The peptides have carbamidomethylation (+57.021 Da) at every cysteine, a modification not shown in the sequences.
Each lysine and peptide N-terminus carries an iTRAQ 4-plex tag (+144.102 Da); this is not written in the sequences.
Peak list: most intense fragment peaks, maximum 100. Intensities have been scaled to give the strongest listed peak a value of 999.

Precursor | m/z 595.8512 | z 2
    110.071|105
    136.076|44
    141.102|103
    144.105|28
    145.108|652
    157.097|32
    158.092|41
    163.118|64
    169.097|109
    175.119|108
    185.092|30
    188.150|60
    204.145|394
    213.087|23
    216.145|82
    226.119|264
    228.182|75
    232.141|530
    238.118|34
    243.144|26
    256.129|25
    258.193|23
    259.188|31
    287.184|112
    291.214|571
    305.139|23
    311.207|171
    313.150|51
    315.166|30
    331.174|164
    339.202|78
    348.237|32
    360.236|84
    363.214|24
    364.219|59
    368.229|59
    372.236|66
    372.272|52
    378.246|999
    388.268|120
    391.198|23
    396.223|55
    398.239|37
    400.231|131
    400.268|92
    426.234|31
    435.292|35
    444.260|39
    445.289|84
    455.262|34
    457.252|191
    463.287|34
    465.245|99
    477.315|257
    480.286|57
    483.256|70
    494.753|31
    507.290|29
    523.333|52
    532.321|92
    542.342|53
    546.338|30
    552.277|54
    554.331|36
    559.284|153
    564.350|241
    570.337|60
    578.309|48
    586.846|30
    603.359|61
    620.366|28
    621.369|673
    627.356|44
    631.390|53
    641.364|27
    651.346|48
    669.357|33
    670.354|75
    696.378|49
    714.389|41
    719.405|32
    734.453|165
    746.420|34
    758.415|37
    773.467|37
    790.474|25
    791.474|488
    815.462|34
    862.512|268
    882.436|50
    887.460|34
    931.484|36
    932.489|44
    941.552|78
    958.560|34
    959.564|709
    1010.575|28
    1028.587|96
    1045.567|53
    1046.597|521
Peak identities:
internal PA-CO: 141.10
intact tag: 145.11
internal PA: 169.10
a1: 204.15
internal PAG: 226.12
b1: 232.14
y1: 291.21
internal GLGS: 315.17
internal PAGL: 339.20
y2-H2O: 360.24
a3: 372.24
y2: 378.25
internal PAGLG: 396.22
b3: 400.23
b4: 457.25
y3: 477.32
y9++: 480.29
internal PAGLGS: 483.26
a5: 542.34
y4-H2O: 546.34
y4: 564.35
b5: 570.34
prec-H2O++: 586.85
y5-H2O: 603.36
y5: 621.37
b6: 627.36
b7-H2O: 696.38
b7: 714.39
y6: 734.45
y7-H2O: 773.47
y7: 791.47
y8: 862.51
y9-H2O: 941.55
y9: 959.56
Suggested sequence: SPAGLGSVSK
Conf.: confident
PTMs: only the fixed ones; Calculated monoisotopic mass: 1189.6910 Da; Cleavages seen: 9 of 9; Protein match: Golgi-associated RAB2B interactor protein 3 (Garin3, Q5STT6); Species: Mus musculus; Residues whose order the peaks leave open: none

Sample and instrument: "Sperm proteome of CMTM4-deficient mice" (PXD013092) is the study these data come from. The origin of the sample is Mus musculus. Recorded for this sample: material: sperm; itraq mix: Cmtm4 knockout and wild type. Proteins were proteolysed with trypsin. The data come from Q Exactive.